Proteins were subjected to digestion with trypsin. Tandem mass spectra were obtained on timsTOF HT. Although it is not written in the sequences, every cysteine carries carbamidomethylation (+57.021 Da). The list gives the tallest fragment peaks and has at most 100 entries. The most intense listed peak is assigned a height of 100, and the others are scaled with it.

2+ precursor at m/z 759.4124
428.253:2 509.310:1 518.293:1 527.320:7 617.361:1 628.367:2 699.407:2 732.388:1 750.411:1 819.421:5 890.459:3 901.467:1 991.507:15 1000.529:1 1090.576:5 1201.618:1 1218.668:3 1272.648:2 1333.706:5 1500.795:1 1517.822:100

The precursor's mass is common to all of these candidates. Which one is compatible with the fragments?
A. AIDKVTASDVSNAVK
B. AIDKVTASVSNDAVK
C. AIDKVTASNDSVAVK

Answer: A (AIDKVTASDVSNAVK). b and y ions matched: 17 for A, 13 for B and 13 for C.

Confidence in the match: 0.99
Identified fragments:
518.293  y5
617.361  y6
732.388  y7
819.421  y8
890.459  y9
991.507  y10
1090.576  y11
1218.668  y12
1333.706  y13
428.253  b4
527.320  b5
628.367  b6
699.407  b7
901.467  b9
1000.529  b10
1201.618  b12
1272.648  b13
509.310  b5-H2O
750.411  parent-H2O^2
1517.822  parent